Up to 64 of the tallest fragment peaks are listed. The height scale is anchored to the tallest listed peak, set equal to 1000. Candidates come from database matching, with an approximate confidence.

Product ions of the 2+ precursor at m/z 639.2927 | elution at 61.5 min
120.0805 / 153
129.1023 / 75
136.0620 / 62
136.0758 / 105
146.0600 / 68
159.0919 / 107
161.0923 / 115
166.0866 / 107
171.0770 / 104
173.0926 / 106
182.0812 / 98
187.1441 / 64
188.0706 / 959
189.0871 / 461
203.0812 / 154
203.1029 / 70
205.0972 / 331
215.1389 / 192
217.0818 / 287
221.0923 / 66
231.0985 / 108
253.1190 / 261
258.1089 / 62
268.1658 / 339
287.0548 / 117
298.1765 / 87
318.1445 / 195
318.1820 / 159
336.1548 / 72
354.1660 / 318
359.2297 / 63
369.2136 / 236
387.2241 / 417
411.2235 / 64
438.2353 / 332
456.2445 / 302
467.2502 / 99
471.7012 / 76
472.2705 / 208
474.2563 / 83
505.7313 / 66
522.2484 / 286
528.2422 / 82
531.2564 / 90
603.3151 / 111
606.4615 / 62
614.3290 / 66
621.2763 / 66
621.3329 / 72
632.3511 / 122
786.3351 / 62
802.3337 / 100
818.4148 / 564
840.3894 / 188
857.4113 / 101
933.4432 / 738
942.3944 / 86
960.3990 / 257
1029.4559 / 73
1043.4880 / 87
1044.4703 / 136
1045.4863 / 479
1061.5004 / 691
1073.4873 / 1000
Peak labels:
| m/z | ion |
|---|---|
| 1073.49 | b10 |
| 933.44 | y8 |
| 1061.50 | y9 |
| 818.41 | y7 |
| 1045.49 | a10 |
| 189.09 | a2 |
| 205.10 | y1 |
| 217.08 | b2 |
| 522.25 | y9-H2O++ |
| 960.40 | b9 |
| 215.14 | TL internal |
| 318.18 | y2 |
| 1044.47 | y9-NH3 |
| 632.35 | y5 |
| 159.09 | immonium W |
| 802.33 | b7 |
| 531.26 | y9++ |
| 1043.49 | y9-H2O |
| 942.39 | b9-H2O |
| 528.24 | b10-H2O++ |
| 471.70 | b9-H2O++ |
| 187.14 | TL-CO internal |
| 258.11 | EQ internal |
Possible sequences:
1) SEQDGERGTLW, 99%
Formula: C53H80N16O21; Calculated mass: 1276.5684 Da; Explained intensity: 50%; Protein's organism: Homo sapiens; Order not shown by the fragments: S1-E2, G5-E6, G8-T9

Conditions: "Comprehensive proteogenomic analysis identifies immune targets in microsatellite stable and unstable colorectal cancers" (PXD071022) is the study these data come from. Sample organism: Homo sapiens. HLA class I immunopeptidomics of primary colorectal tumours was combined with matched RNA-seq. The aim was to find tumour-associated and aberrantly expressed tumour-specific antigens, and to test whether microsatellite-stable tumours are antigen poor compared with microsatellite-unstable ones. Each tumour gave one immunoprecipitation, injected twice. Sample details: material: primary tumor tissue (sigmoid colon); clinical group: colon adenocarcinoma; extract: HLA class I peptides (W6/32 immunoprecipitation). Undigested sample; no protease applied. Data were collected on Orbitrap Ascend.